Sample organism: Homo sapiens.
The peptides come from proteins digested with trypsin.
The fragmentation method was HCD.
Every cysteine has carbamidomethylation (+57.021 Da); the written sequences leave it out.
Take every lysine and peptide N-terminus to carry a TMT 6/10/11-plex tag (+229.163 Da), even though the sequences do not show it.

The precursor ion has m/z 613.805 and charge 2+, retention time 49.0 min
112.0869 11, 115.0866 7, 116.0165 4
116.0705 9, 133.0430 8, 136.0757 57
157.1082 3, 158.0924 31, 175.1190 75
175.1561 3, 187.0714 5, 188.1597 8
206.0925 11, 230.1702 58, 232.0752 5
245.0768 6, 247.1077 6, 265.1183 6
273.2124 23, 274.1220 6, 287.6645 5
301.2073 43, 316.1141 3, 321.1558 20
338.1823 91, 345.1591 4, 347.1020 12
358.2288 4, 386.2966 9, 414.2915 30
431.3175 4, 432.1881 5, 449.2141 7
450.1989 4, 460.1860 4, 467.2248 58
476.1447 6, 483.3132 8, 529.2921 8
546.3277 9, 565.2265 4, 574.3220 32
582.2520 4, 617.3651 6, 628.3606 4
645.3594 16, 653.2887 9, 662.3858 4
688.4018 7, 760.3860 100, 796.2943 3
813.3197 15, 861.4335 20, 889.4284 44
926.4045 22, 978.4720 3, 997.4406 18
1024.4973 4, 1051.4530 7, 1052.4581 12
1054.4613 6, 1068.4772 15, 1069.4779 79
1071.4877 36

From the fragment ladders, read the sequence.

Converting the precursor at m/z 613.805 (2+) to neutral mass gives 1225.595 Da.

From a start of water plus a proton (19.018), the y ions read from the C-terminal end:
y1 175.1190: +156.1012 = R
y2 338.1823: +163.0633 = Y
y3 467.2248: +129.0425 = E
y4 582.2520: +115.0272 = D
y5 653.2887: +71.0367 = A
y6 813.3197: +160.0310 = C(+57.02)
y7 926.4045: +113.0848 = L/I
Going from the last y ion to the whole peptide (MH+): 300.20 = A with the terminal +229.16

From a start of one proton (1.007), the b ions read from the N-terminal end:
b1 301.2073: +300.2000 = A with the terminal +229.16
b2 414.2915: +113.0842 = L/I
b3 574.3220: +160.0305 = C(+57.02)
b4 645.3594: +71.0374 = A
b5 760.3860: +115.0266 = D
b6 889.4284: +129.0424 = E
How far from the last b ion to MH+ minus water? 319.16 = possibly R + Y

With a calculated mass of 1225.596 Da, ALCADEYR is the matched peptide. The steps do not tell L from I, so the letters chosen there are not shown by the ladders.

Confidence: 99%
Explained peaks:
| m/z | ion |
|---|---|
| 175.1190 | y(1) |
| 338.1823 | y(2) |
| 467.2248 | y(3) |
| 582.2520 | y(4) |
| 653.2887 | y(5) |
| 813.3197 | y(6) |
| 926.4045 | y(7) |
| 301.2073 | b(1) |
| 414.2915 | b(2) |
| 574.3220 | b(3) |
| 645.3594 | b(4) |
| 760.3860 | b(5) |
| 889.4284 | b(6) |
| 157.1082 | y(1)-H2O |
| 158.0924 | y(1)-NH3 |
| 321.1558 | y(2)-NH3 |
| 449.2141 | y(3)-H2O |
| 450.1989 | y(3)-NH3 |
| 565.2265 | y(4)-NH3 |
| 796.2943 | y(6)-NH3 |
| 273.2124 | a(1) |
| 386.2966 | a(2) |
| 546.3277 | a(3) |
| 617.3651 | a(4) |
| 861.4335 | a(6) |
| 187.0714 | int. AD |
| 232.0752 | int. CA |
| 245.0768 | int. DE |
| 274.1220 | int. LC |
| 316.1141 | int. ADE |
| 345.1591 | int. LCA |
| 347.1020 | int. CAD |
| 460.1860 | int. LCAD |
| 476.1447 | int. CADE |
| 112.0869 | immonium R-NH3 |
| 133.0430 | immonium C(cam) |
| 136.0757 | immonium Y |
| 230.1702 | tag ion |